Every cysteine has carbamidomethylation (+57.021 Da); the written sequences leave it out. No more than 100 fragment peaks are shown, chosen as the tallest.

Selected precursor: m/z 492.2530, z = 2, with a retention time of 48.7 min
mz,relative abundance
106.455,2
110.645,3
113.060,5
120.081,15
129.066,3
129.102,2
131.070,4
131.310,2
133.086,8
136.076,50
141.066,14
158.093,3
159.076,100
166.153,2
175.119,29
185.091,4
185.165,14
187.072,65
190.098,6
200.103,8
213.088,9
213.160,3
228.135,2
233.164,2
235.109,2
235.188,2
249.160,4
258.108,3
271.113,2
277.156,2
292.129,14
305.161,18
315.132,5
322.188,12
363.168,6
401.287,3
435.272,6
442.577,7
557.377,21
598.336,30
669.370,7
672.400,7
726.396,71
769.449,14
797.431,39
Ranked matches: {"DAAGAYIFR": "99%"}
Modified residues: none
Molecular formula: C45H66N12O13
Calculated monoisotopic mass: 982.4872 Da
Mass error: +4.3 ppm
Bonds covered: 7 of 8
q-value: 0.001
Precursor neutral mass: 982.491 Da
Termini: one end was not made by the enzyme
Order not fixed by the main ion series: D1-A2
Fragment annotation:
ion	m/z
F immonium	120.08
int(AG)	129.07
Y immonium	136.08
y1-NH3	158.09
a2	159.08
y1	175.12
b2	187.07
int(AAG)	200.10
int(AY)	235.11
int(YI-CO)	249.16
b3	258.11
int(YI)	277.16
int(GAY)	292.13
y2-NH3	305.16
b4	315.13
y2	322.19
int(AGAY)	363.17
y3	435.27
y4	598.34
y5	669.37
y6	726.40
y7	797.43

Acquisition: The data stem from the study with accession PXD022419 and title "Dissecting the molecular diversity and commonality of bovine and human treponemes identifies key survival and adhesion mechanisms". Recorded for this sample: material: cell pellet. The proteins had been digested by trypsin. Data were collected on Q Exactive.